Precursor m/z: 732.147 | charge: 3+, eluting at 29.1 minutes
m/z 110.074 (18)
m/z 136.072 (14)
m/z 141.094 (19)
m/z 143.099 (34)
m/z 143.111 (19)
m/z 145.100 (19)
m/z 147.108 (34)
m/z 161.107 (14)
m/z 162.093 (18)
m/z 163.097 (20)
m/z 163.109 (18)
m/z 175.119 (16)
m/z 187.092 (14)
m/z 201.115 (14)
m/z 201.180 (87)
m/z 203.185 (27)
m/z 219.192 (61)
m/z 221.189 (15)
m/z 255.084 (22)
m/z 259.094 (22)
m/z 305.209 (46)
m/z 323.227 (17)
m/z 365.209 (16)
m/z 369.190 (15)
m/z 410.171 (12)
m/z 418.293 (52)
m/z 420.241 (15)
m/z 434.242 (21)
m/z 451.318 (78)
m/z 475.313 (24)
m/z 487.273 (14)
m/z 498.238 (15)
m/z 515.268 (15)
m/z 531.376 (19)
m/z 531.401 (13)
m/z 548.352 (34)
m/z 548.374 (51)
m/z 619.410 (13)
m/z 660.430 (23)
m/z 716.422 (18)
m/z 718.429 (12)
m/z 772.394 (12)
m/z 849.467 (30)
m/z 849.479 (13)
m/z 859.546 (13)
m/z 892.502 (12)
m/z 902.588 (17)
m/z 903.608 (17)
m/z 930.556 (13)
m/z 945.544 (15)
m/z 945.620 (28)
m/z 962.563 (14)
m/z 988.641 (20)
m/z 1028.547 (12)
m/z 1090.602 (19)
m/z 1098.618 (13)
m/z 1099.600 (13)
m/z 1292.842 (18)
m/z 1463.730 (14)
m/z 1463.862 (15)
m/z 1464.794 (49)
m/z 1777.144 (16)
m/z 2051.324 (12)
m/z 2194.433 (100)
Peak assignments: 2194.433 precursor; 451.318 y1; 418.293 b1; 660.430 b3; 531.376 b2; 1292.842 b6; 902.588 y5; 1777.144 y10
Top candidate: (itraq8)-LLEISK(itraq8)PLQIK(itraq8), 0.90
Calculated mass: 2193.4229 Da | Intensity explained: 21% | Bond coverage: 5 of 10 | Source protein: glutathione transferase (Ahy_B03g062659, A0A444ZV31) | Order not fixed by the main ion series: I4-K6, P7-I10

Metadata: The sample was obtained from Arachis hypogaea. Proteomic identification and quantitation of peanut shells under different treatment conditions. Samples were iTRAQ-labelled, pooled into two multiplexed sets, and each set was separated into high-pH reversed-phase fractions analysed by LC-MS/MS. Experimental condition: run type: fraction series; material: shell; extract: high-pH reversed-phase peptide fraction; itraq channels: mixed treatment conditions. Digestion: trypsin. The mass spectrometer was TripleTOF 5600.